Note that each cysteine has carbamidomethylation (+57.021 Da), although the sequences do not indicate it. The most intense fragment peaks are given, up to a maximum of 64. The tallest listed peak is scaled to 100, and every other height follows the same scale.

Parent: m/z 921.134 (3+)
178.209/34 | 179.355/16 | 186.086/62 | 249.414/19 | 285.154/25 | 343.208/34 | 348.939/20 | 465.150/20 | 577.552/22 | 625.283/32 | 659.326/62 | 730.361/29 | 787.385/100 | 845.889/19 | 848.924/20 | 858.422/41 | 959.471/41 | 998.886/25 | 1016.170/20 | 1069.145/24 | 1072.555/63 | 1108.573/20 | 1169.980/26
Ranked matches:
* ANVPASMVEYVIMGQVLTAGAGQMPAR (fairly high)
PTMs: none | Molecular formula: C119H197N33O36S3 | Explained intensity: 59% | Bonds covered: 9 of 26 | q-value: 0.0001 | Protein's organism: Mycolicibacterium smegmatis | Precursor neutral mass: 2760.380 Da | Residues whose order the peaks leave open: A1-N2, P4-V16, G22-M24, P25-R27
Fragment assignments: 343.208 y3, 659.326 y6, 730.361 y7, 787.385 y8, 858.422 y9, 959.471 y10, 1072.555 y11, 186.086 b2, 285.154 b3

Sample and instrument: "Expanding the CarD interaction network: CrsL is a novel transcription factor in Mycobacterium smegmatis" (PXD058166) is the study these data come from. Sample origin: Mycolicibacterium smegmatis. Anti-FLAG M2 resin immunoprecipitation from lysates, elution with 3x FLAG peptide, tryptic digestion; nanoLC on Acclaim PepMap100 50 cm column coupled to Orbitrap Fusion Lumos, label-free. Recorded for this sample: material: cells; genotype: ApeB-FLAG; treatment: anhydrotetracycline induction; dose: 10 ng/mL anhydrotetracycline; time: stationary phase (24 h); medium: Middlebrook 7H9 with 0.2% glycerol and 0.05% Tween 80; extract: anti-FLAG immunoprecipitation eluate. The digesting enzyme was trypsin. Spectra from Orbitrap Fusion Lumos, fragmentation method HCD.